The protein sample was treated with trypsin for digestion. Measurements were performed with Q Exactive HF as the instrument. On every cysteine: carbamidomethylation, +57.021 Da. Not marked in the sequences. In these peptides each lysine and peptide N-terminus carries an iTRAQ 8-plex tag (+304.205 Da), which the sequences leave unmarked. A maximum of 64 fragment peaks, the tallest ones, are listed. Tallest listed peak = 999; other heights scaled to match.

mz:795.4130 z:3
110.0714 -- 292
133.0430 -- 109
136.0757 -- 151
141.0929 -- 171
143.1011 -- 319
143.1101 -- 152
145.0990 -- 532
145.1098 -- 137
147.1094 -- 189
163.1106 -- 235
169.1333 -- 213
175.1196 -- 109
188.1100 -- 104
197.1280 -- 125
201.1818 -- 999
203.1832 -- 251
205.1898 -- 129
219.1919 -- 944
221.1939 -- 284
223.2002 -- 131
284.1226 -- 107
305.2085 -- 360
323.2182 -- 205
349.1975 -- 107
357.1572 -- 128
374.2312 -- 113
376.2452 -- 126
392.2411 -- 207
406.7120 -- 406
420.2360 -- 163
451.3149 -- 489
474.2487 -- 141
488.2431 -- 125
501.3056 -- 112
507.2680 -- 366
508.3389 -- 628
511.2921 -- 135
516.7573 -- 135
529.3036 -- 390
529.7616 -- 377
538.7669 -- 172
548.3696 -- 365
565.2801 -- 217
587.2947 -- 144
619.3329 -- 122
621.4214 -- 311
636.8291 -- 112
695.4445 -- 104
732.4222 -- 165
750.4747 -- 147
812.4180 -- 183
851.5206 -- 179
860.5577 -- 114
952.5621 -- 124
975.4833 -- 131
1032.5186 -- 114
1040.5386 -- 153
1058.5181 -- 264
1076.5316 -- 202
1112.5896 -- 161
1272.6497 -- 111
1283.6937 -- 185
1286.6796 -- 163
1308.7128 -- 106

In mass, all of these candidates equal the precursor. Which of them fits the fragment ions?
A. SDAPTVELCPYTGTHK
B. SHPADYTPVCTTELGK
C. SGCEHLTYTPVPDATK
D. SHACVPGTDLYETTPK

B, i.e. SHPADYTPVCTTELGK.

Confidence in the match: 99%
Peak annotations: 110.07 -> H immonium, 133.04 -> C(cam) immonium, 136.08 -> Y immonium, 284.12 -> internal-PAD, 349.20 -> b4++, 357.16 -> internal-PVC, 392.24 -> b1, 406.71 -> b5++, 451.31 -> y1, 488.24 -> b6++, 501.31 -> a2, 508.34 -> y2, 511.29 -> b2-H2O, 529.30 -> b2, 529.76 -> b7-H2O++, 538.77 -> b7++, 587.29 -> b8++, 621.42 -> y3, 636.83 -> b9++, 750.47 -> y4, 812.42 -> b5, 851.52 -> y5, 952.56 -> y6, 975.48 -> b6, 1058.52 -> b7-H2O, 1076.53 -> b7, 1112.59 -> y7, 1272.65 -> b9, 1308.71 -> y9